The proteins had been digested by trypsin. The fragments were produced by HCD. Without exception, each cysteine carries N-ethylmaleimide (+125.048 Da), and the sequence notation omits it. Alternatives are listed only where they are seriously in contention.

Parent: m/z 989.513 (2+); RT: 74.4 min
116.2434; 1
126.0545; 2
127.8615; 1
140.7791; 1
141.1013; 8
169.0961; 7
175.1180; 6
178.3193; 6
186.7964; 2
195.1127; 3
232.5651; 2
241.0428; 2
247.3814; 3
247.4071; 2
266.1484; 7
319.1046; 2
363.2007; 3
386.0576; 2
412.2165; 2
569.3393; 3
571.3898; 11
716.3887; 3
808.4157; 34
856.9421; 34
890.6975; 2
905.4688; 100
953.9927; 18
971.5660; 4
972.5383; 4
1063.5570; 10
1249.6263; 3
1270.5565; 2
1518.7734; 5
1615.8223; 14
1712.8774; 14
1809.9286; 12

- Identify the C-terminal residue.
  R (arginine).

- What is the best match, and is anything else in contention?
    APPPPPTAWPAYYPPSLR, 99%

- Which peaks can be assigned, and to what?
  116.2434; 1 unassigned
126.0545; 2 unassigned
127.8615; 1 unassigned
140.7791; 1 unassigned
141.1013; 8 a2
169.0961; 7 b2
175.1180; 6 y1
178.3193; 6 unassigned
186.7964; 2 unassigned
195.1127; 3 internal PP
232.5651; 2 unassigned
241.0428; 2 unassigned
247.3814; 3 unassigned
247.4071; 2 unassigned
266.1484; 7 b3
319.1046; 2 unassigned
363.2007; 3 b4
386.0576; 2 unassigned
412.2165; 2 unassigned
569.3393; 3 y5
571.3898; 11 unassigned
716.3887; 3 unassigned
808.4157; 34 y14++
856.9421; 34 y15++
890.6975; 2 unassigned
905.4688; 100 y16++
953.9927; 18 y17++
971.5660; 4 unassigned
972.5383; 4 unassigned
1063.5570; 10 y9
1249.6263; 3 y10
1270.5565; 2 unassigned
1518.7734; 5 y13
1615.8223; 14 y14
1712.8774; 14 y15
1809.9286; 12 y16

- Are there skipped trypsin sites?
  Count: 0.

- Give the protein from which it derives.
  Uncharacterized protein (AAT19DRAFT_15502, A0A2T0A7G1, Rhodotorula toruloides), residues 6 to 23 (not unique: other genes encoding it, 1).

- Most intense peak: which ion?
  mz=905.4688; ion=y16++; description=the last 16 residues (PPPPTAWPAYYPPSLR), charge 2+